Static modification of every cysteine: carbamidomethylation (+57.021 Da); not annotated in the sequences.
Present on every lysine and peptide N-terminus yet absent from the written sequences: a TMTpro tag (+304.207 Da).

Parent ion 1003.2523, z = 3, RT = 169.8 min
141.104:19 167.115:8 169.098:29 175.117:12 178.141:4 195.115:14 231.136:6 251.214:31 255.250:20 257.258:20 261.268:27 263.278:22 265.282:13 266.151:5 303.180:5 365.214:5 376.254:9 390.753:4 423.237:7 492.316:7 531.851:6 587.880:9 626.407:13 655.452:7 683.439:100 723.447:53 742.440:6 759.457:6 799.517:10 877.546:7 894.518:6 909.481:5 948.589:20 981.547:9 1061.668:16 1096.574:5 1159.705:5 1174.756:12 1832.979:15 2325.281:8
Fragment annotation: int(PA-CO) (141.10), int(PA) (169.10), y1 (175.12), int(PPA) (266.15), y2 (303.18), b1 (376.25), int(PPALI) (492.32), y5 (626.41), b4 (683.44), y6 (723.45), b6 (877.55), y8 (894.52), b7 (948.59), y9 (981.55), b8 (1061.67), y10 (1096.57), b9 (1174.76), y22 (2325.28)
Best candidate: APPLPPALIPALSQLQDSGNPPLIQR (confidence 0.99)
Monoisotopic mass: 3006.7191 Da
Share of listed intensity explained: 57%

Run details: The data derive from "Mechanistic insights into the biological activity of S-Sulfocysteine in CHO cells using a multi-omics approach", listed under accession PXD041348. The sample was prepared from Cricetulus griseus. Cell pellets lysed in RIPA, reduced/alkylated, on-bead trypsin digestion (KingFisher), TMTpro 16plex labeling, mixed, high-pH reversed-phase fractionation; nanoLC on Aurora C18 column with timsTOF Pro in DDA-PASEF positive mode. Sample conditions: run type: fraction series; strain: CHO-K1 GS; material: cells; extract: tryptic peptides, high pH reversed-phase fraction; fraction: fraction 4. The peptides result from digestion with trypsin. The experiment used timsTOF Pro as its mass spectrometer.